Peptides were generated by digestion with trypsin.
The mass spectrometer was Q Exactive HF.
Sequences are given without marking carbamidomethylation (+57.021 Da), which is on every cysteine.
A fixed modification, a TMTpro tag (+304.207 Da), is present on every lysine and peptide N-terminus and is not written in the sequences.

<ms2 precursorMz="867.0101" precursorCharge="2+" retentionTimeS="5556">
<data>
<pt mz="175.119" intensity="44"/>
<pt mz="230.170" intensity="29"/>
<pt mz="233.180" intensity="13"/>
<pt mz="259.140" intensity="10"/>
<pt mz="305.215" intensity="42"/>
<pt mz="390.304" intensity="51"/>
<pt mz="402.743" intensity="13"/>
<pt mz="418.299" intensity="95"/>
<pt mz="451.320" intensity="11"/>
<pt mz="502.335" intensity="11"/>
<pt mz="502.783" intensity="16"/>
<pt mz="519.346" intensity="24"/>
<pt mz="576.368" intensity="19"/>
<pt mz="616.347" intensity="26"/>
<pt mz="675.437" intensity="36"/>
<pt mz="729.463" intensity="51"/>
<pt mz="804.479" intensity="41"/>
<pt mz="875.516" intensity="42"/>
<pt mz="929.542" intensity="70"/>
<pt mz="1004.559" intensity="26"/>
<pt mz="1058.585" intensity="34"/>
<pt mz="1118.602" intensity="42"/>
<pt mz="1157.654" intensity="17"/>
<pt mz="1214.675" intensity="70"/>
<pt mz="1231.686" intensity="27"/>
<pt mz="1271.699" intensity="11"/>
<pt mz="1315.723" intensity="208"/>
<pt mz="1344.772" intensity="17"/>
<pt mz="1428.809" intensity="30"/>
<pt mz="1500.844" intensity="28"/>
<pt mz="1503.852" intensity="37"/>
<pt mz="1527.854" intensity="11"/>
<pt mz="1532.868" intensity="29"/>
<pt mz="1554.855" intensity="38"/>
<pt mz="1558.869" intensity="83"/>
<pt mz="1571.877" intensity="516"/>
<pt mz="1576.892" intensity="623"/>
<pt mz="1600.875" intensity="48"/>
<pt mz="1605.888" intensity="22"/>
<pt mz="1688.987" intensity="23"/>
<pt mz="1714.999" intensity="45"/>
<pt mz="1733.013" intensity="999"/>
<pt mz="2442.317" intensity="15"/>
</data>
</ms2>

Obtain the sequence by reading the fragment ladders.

Precursor record: m/z 867.0101 | charge 2+ | neutral mass 1732.006 Da.

y series from the C-terminal end, starting value H2O + H+ (19.018):
y1 175.119: +156.101 = R
y(n) 502.335: +327.216 = residues left unassigned
y(n) 729.463: +227.128 = a gap (could be A + R, or L/I + N, or Q + V, in either order)
y(n) 929.542: +200.079 = a gap (could be A + E, in either order)
y(n) 1058.585: +129.043 = E
y(n) 1157.654: +99.069 = V
y(n) 1214.675: +57.021 = G
y(n) 1315.723: +101.048 = T
The last y ion falls 417.29 short of MH+, which corresponds to L/I with the terminal +304.21

The b series goes from the N-terminus, and its starting value is a proton (1.007):
b1 418.299: +417.292 = L/I with the terminal +304.21
b2 519.346: +101.047 = T
b3 576.368: +57.022 = G
b4 675.437: +99.069 = V
b5 804.479: +129.042 = E
b6 875.516: +71.037 = A
b7 1004.559: +129.043 = E
b8 1118.602: +114.043 = N
b9 1231.686: +113.084 = L/I
b10 1344.772: +113.086 = L/I
Interval from the last b ion to the full peptide (MH+ less H2O): 370.23 = residues left unassigned

Joining the ladders at b 1344.772 and y 175.119: 214.13 = a gap (could be L/I + T, in either order)

Reading, N- to C-terminus: LTGVEAENLL(214.13 Da)R (unresolved stretches are given as masses). L = Leu or Ile.

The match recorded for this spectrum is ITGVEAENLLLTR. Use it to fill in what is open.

- LT: calculated 214.132, observed 214.13
Total: 1732.006 Da calculated, 1732.006 Da from the precursor.

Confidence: very strong, 99%
Ion assignments:
ion	m/z
prec+	1733.01
y12+	1315.72
b1+	418.30
y11+	1214.68
y8+	929.54
a1+	390.30
y6+	729.46
y1+	175.12
b6+	875.52
intact tag	305.22
b8+	1118.60
b5+	804.48
b4+	675.44
y9+	1058.59
b9+	1231.69
b7+	1004.56
b2+	519.35
b3+	576.37
b10+	1344.77
y10+	1157.65
y4+	502.34
y2-NH3+	259.14